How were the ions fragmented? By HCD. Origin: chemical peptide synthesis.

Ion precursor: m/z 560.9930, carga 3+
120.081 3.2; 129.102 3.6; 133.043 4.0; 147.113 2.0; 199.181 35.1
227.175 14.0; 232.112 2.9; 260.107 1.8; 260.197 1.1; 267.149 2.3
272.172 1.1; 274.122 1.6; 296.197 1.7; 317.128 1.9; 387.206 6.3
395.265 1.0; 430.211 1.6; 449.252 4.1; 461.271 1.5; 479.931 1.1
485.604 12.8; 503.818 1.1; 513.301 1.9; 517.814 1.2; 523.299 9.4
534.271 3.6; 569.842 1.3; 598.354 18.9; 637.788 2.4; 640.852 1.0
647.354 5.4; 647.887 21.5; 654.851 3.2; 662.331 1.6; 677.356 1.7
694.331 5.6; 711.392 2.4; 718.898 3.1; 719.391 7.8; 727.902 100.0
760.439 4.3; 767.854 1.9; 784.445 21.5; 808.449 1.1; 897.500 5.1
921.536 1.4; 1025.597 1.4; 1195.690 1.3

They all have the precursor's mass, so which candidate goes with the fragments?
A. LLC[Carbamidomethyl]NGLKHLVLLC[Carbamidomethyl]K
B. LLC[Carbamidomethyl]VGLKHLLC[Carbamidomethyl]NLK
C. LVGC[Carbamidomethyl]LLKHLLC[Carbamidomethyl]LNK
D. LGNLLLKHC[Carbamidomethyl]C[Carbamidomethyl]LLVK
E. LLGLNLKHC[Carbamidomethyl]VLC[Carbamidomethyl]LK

B

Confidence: confident, 99%
Labelled peaks:
mz,ion
727.902,y12++
199.181,a2
647.887,y11++
784.445,y13++
598.354,y10++
227.175,b2
485.604,y12+++
523.299,y13+++
719.391,y12-NH3++
387.206,b3
647.354,y5
897.500,y7
760.439,y6
449.252,y7++
133.043,imm C(cam)
129.102,y1-H2O
534.271,y4
232.112,internal C[Carbamidomethyl]V-CO
711.392,b12++
147.113,y1
513.301,y8++
317.128,internal C[Carbamidomethyl]VG
260.107,internal C[Carbamidomethyl]V
430.211,internal LC[Carbamidomethyl]VG
274.122,internal LC[Carbamidomethyl]
461.271,b8++
921.536,b8
1025.597,y8
1195.690,y10
569.842,y9++
517.814,b9++
260.197,y2